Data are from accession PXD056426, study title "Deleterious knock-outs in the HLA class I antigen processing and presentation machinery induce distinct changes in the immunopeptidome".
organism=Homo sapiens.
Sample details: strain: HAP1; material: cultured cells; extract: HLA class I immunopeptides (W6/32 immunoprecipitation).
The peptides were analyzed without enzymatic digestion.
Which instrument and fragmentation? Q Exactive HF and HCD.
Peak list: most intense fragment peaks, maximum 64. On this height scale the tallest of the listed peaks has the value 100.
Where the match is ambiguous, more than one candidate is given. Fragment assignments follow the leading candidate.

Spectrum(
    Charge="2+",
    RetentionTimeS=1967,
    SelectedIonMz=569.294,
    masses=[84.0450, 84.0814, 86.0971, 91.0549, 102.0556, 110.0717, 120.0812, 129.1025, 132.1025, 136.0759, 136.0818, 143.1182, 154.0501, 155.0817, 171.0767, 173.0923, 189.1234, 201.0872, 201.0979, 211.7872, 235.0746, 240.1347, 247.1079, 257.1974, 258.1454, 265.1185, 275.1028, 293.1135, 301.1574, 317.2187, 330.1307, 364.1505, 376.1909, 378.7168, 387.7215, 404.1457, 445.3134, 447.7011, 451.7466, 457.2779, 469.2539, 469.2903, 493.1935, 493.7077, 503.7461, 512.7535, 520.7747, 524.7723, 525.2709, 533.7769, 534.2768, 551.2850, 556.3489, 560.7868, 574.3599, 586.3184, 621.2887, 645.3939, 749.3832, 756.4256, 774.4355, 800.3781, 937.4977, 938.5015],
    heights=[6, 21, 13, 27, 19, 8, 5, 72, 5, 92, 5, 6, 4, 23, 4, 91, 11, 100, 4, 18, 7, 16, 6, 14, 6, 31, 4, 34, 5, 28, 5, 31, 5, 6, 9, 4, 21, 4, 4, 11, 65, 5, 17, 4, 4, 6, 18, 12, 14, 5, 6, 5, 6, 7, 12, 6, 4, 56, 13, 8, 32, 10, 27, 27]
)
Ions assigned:
ion	m/z
b2+	201.09
imm Y	136.08
a2+	173.09
y8++	469.25
y6+	645.39
int. EY	293.11
y7+	774.44
int. EY-CO	265.12
b3+	364.15
y3+	317.22
y8+ iso1	938.50
y8+	937.50
y4+	445.31
imm K-NH3	84.08
imm E	102.06
b4+	493.19
int. EK-H2O	240.13
y9-H2O++ iso1	525.27
int. KK	257.20
imm L/I	86.10
y5+	574.36
y9-H2O++	524.77
y2+	189.12
int. AEKK	457.28
y7++	387.72
y7-H2O+	756.43
imm E-H2O	84.05
y5-H2O+	556.35
y9++ iso1	534.28
y7-H2O++	378.72
int. EK	258.15
y9++	533.78
y1+	132.10
int. EAE	330.13
int. EY-H2O	275.10
b9++	503.75
ID: AEYEAEKKGL
Posterior probability: 99%
Molecular formula: C50H80N12O18 | Intensity explained: 75% | Source protein: Transcriptional regulator ATRX (ATRX, P46100) | Position in protein: 2276-2285 | Protein's organism: Homo sapiens | Measured neutral mass: 1136.573 Da | Residues the ladder does not order: none